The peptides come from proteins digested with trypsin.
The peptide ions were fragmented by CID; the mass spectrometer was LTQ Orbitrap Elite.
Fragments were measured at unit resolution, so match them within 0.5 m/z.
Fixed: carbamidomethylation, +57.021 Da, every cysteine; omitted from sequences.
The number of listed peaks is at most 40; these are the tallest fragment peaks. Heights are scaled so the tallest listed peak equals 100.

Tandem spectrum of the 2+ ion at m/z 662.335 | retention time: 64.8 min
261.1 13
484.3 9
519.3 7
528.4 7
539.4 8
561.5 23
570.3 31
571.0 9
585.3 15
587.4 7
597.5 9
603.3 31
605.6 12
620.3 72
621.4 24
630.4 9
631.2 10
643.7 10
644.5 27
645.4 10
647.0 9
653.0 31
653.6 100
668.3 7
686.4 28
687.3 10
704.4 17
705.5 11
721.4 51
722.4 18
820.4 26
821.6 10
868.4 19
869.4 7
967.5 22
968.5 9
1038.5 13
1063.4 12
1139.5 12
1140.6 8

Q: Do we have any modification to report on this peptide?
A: Yes, as follows: oxidation on M5.

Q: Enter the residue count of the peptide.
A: Residue count: 12.

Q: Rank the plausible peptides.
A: IATAM[Oxidation]VTPFDNK
Confidence in the match: 99%

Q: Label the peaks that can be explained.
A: 653.6 precursor-H2O++, 620.3 y(5)+, 721.4 y(6)+, 570.3 y(10)++, 603.3 b(6)+, 686.4 b(7)-H2O+, 820.4 y(7)+, 621.4 y(5)+ 13C, 967.5 y(8)+, 722.4 y(6)+ 13C, 704.4 b(7)+, 585.3 b(6)-H2O+, 1038.5 y(9)+, 261.1 y(2)+, 1063.4 b(10)+, 1139.5 y(10)+, 705.5 b(7)+ 13C, 687.3 b(7)-H2O+ 13C, 821.6 y(7)+ 13C, 484.3 y(8)++, 968.5 y(8)+ 13C, 1140.6 y(10)+ 13C

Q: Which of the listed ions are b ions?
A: b6, b7 and b10.

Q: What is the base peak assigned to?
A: What appears at m/z 653.6 is precursor-H2O++, namely the whole peptide after loss of water.

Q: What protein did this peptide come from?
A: 4-hydroxy-tetrahydrodipicolinate synthase (dapA, A0A7W0BWW7), residues 7 to 18.